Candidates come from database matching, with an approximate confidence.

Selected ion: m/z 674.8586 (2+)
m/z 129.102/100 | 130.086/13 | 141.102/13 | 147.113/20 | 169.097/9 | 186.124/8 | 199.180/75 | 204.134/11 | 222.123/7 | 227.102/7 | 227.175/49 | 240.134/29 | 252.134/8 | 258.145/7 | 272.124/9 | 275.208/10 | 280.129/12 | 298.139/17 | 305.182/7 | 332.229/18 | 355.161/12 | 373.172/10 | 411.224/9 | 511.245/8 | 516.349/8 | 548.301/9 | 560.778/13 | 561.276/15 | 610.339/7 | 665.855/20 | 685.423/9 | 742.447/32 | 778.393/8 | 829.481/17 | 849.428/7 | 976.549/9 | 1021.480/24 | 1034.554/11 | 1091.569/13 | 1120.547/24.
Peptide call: EKDFSPEALK[Carbamidomethyl]K 70%
Observed mass: 1347.703 Da
Explained peaks:
* 147.113 = y1+ +K
* 332.229 = y2+ +K[Carbamidomethyl]
* 516.349 = y4+ +AL
* 742.447 = y6+ +PE
* 829.481 = y7+ +S
* 976.549 = y8+ +F
* 1091.569 = y9+ +D
* 610.339 = y10++ +K
* 258.145 = b2+ +EK
* 373.172 = b3+ +D
* 129.102 = y1-H2O+
* 130.086 = y1-NH3+
* 240.134 = b2-H2O+
* 355.161 = b3-H2O+
* 665.855 = precursor-H2O++
* 280.129 = int PEA-H2O
* 298.139 = int PEA
* 411.224 = int PEAL

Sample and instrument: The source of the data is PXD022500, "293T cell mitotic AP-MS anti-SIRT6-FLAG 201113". This one is from Homo sapiens. Experimental condition: strain: HEK293T; material: cells; treatment: paclitaxel (mitotic arrest); time: mitosis; medium: DMEM with 10% fetal bovine serum; extract: anti-FLAG immunoprecipitation, in-gel digest. Digest: trypsin. Acquisition details: instrument Q Exactive HF, fragmentation HCD.